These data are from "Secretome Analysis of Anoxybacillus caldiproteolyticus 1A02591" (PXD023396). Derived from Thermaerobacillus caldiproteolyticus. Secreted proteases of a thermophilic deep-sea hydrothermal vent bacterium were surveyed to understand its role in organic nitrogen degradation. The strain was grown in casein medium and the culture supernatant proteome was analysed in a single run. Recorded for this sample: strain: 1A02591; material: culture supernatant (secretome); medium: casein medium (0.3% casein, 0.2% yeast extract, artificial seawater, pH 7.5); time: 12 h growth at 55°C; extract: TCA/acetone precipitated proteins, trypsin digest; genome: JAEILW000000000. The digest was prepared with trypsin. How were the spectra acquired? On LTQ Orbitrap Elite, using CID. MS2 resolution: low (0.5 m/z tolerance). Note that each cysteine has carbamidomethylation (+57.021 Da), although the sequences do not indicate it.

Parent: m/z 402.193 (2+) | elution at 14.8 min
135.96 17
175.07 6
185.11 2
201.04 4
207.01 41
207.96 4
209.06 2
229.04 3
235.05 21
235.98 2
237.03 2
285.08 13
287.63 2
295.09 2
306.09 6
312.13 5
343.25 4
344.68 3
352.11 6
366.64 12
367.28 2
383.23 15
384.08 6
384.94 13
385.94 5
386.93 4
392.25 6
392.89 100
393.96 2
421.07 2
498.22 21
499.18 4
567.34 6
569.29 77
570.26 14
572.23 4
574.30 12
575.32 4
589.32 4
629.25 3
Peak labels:
175.07  y1 +R
312.13  y2 +H
383.23  y3 +A
498.22  y4 +D
569.29  y5 +A
285.08  y5++
366.64  y6++ +Y
235.05  b2 +AY
306.09  b3 +A
421.07  b4 +D
629.25  b6 +AH
295.09  y2-NH3
207.01  a2
392.89  p-H2O++
135.96  Imm-Y
499.18  y4 isotope
570.26  y5 isotope
Peptide call: AYADAHR
P(correct): 99%
Mods: none; Precursor neutral mass: 802.371 Da; Order not shown by the fragments: none